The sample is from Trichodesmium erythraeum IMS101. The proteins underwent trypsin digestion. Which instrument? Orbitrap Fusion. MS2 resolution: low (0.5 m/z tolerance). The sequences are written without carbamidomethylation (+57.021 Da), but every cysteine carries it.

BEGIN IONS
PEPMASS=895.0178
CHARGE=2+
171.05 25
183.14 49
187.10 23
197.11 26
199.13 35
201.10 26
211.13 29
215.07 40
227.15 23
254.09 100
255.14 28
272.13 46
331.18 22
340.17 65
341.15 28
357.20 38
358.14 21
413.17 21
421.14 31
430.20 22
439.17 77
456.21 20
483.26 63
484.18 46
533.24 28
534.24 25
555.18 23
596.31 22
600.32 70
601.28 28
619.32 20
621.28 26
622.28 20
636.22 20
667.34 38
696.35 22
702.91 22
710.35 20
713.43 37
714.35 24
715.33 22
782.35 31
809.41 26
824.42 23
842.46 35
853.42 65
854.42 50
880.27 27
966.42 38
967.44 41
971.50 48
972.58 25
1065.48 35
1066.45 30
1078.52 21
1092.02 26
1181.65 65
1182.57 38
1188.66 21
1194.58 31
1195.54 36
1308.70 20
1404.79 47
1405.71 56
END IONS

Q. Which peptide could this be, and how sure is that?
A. ITGLPIEVIADAIHQAK, 0.99

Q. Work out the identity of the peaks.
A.
483.26  y(4)
596.31  y(5)
667.34  y(6)
782.35  y(7)
853.42  y(8)
966.42  y(9)
1065.48  y(10)
533.24  y(10)^2
1194.58  y(11)
1404.79  y(13)
702.91  y(13)^2
215.07  b(2)
272.13  b(3)
201.10  y(2)-NH3
197.11  b(2)-H2O
254.09  b(3)-H2O
187.10  a(2)
357.20  a(4)
696.35  a(7)

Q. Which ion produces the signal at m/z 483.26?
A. Ion y(4) is the peak at m/z 483.26: the last 4 residues (HQAK), charge 1+.

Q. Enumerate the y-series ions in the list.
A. y4, y5, y6, y7, y8, y9, y10, y11 and y13.

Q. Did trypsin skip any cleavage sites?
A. None.